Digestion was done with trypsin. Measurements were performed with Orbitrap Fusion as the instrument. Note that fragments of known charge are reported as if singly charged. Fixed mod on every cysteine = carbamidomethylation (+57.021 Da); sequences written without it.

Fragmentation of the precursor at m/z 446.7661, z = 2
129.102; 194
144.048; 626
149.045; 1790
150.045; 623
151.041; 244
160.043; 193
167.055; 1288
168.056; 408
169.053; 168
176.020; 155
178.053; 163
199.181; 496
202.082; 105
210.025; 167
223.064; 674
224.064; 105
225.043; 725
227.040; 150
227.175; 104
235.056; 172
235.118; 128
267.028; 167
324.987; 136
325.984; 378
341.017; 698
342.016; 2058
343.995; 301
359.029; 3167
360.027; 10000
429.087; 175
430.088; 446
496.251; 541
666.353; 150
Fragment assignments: 496.251 = y4, 666.353 = y6 +AV, 227.175 = b2 +LI, 129.102 = y1-H2O, 199.181 = a2
Proposed peptide: LIAVPHDK
Estimated probability: 85%
Other contenders: n/a
PTMs: none
Theoretical neutral mass: 891.5178 Da
Bonds covered: 2 of 7
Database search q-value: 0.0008
Observed mass: 891.518 Da